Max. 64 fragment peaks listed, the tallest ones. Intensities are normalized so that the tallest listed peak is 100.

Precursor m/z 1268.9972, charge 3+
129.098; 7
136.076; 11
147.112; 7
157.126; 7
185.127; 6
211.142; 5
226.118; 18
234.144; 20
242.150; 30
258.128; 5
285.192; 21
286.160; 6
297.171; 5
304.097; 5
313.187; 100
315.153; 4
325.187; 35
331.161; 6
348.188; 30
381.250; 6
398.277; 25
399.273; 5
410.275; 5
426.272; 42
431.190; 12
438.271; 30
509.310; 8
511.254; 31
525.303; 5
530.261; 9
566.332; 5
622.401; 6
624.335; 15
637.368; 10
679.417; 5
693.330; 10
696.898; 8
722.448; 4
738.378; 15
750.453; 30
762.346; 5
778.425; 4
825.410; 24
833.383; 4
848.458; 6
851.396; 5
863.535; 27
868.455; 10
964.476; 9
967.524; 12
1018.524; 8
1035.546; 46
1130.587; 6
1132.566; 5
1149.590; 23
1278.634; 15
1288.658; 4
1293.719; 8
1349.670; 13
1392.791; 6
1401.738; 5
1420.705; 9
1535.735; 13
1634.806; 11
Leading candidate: AIGAIPQVLPFGEVYSALSTGVVDAAENPLSNLYNSK (prob. 99%)
Modifications: none
Error: +2.0 ppm
Matched intensity: 79%
Bonds covered: 22 of 36
Observed mass: 3803.970 Da
Stretches of unproven order: A1-I2, P6-V8, P10-E13, Y15-V22, P29-L30
Fragment ions: 136.076 immonium Y, 147.112 y(1), 185.127 b(2), 211.142 int(IP), 226.118 int(PQ), 234.144 y(2), 242.150 b(3), 285.192 a(4), 313.187 b(4), 325.187 int(PQV), 331.161 y(3)-NH3, 348.188 y(3), 398.277 a(5), 426.272 b(5), 431.190 int(PFGE), 438.271 int(IPQV), 511.254 y(4), 525.303 int(PLSNL), 530.261 int(PFGEV), 624.335 y(5), 738.378 y(6), 750.453 b(8), 825.410 y(7), 863.535 b(9), 1018.524 y(9)-NH3, 1035.546 y(9), 1132.566 y(10)-NH3, 1149.590 y(10), 1278.634 y(11), 1293.719 b(13), 1349.670 y(12), 1392.791 b(14), 1420.705 y(13), 1535.735 y(14), 1634.806 y(15)

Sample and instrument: Material from Helicobacter cinaedi CCUG 18818 = ATCC BAA-847 was analysed. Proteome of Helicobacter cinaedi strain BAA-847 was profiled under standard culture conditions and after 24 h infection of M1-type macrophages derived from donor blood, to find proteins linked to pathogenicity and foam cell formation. Sample conditions: strain: ATCC BAA-847. The protease here was trypsin. Data were collected on Q Exactive HF.